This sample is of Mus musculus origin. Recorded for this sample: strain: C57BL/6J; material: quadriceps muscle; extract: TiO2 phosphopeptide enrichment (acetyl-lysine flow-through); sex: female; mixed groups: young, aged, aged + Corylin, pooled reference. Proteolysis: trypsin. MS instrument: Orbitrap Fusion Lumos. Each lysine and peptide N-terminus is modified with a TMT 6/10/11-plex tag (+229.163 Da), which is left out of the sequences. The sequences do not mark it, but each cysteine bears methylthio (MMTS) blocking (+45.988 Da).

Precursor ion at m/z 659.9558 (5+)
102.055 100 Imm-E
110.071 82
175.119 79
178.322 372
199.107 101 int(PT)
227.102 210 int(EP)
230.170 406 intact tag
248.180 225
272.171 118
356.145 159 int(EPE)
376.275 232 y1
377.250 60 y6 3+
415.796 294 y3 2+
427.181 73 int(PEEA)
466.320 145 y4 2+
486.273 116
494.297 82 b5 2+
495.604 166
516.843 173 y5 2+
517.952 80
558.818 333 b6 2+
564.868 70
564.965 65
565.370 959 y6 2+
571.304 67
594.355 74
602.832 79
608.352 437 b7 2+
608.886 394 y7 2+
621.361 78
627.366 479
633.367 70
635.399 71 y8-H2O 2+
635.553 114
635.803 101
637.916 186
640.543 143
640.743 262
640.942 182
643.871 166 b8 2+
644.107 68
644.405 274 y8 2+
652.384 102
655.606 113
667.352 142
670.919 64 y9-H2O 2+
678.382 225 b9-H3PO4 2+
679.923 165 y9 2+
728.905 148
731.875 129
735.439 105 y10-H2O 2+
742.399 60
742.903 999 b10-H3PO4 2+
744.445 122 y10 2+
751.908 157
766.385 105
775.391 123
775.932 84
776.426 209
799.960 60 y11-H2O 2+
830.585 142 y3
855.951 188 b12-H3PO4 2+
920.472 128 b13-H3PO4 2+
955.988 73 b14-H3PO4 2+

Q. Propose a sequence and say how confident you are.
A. SSPKEEVAS(ph)EPEEAASPTTPKK [99%]

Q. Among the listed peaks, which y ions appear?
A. y1, y3, y4, y5, y6, y7, y8, y9 and y10.

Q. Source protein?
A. Nucleolar protein 56 (Nop56, Q9D6Z1), residues 528 to 549.

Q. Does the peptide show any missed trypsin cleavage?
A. The chain stayed uncut after K4 and K21, which makes 2.

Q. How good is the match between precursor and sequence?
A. The error is +0.6 ppm, given a calculated m/z of 659.9554.